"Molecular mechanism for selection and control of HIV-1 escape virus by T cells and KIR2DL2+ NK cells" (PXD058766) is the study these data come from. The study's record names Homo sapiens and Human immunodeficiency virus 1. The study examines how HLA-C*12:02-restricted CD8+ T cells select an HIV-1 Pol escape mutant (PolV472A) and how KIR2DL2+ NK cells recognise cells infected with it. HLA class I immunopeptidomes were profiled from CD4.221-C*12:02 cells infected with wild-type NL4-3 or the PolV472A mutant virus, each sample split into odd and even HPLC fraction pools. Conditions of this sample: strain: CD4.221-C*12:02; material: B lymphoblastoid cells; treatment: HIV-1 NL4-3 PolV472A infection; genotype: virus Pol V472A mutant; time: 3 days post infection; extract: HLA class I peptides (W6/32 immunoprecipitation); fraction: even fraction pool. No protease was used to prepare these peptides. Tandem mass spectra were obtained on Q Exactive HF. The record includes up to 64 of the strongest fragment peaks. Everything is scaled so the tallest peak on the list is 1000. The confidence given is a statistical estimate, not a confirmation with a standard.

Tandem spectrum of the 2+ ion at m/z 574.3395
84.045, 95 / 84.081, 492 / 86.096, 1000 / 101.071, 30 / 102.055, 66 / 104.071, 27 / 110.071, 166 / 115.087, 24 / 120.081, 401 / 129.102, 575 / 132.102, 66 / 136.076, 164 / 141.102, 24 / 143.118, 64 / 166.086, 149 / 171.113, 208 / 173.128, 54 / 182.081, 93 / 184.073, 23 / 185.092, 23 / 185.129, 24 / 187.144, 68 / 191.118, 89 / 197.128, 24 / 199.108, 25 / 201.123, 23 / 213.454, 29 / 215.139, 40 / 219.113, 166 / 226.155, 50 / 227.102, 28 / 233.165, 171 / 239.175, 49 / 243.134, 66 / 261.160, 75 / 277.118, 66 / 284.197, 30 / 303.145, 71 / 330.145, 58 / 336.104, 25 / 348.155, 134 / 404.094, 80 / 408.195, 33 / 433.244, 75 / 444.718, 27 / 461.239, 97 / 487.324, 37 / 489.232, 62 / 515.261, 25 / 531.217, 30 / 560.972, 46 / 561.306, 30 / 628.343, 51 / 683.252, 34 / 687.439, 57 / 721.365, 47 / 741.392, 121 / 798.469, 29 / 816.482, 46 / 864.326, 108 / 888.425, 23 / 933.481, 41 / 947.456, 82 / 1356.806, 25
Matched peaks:
mz,ion
132.10,y1
487.32,y4
687.44,y6
816.48,y7
219.11,b2
461.24,b4
798.47,y7-H2O
191.12,a2
433.24,a4
84.05,imm. E-H2O
84.08,imm. K-NH3
86.10,imm. L/I
102.06,imm. E
120.08,imm. F
Interpretation: FAIETVKNLL (prob. 99%)
Mods: none | Theoretical neutral mass: 1146.6649 Da | Bond coverage: 5 of 9 | Protein: Poly(A) RNA polymerase, mitochondrial (MTPAP, Q9NVV4) | Location: 549-558 | Species: Homo sapiens